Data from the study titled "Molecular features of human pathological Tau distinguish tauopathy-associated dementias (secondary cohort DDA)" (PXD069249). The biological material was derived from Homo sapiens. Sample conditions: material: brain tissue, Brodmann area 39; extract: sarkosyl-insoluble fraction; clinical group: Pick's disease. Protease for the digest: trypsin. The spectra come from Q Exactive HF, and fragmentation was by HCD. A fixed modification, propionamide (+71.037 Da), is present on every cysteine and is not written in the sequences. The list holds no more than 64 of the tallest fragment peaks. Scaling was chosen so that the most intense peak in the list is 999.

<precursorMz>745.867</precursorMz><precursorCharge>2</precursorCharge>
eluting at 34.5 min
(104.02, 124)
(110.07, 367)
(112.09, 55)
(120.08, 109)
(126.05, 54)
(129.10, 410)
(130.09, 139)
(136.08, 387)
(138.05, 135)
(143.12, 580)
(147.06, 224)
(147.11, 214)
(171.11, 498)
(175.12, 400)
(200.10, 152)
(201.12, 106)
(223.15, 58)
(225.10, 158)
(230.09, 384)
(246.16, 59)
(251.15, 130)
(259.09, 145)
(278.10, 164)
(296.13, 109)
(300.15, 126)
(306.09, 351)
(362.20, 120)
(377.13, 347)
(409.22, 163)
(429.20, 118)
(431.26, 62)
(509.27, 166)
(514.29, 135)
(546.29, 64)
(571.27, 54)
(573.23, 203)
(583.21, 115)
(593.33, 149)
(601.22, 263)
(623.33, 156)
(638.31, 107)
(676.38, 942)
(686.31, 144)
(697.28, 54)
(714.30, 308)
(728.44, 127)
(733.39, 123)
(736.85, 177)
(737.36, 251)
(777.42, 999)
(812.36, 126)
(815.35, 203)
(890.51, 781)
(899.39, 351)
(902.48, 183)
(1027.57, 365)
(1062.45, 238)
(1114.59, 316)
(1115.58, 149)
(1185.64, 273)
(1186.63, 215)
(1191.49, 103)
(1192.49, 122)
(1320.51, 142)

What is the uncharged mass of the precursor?
Neutral mass: 1489.719 Da; formula: (m/z − 1.00728) × 2.

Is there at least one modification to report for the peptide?
No, none to report.

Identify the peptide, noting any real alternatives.
CMASHLTPAVYAR
Confidence: high
Lower-ranked matches: none

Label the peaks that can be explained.
* 777.42 = y7
* 676.38 = y6
* 890.51 = y8
* 143.12 = int AV-CO
* 171.11 = int AV
* 175.12 = y1
* 136.08 = imm Y
* 110.07 = imm H
* 1027.57 = y9
* 306.09 = b2
* 377.13 = b3
* 1114.59 = y10
* 714.30 = b6
* 1185.64 = y11
* 601.22 = b5
* 737.36 = parent-H2O++ iso1
* 147.06 = a1
* 815.35 = b7
* 573.23 = a5
* 736.85 = parent-H2O++
* 278.10 = a2
* 409.22 = y3
* 225.10 = int SH
* 593.33 = y11++
* 686.31 = a6
* 514.29 = y9++
* 251.15 = int HL
* 583.21 = b5-H2O
* 296.13 = int ASH
* 246.16 = y2
* 223.15 = int HL-CO
* 112.09 = imm R-NH3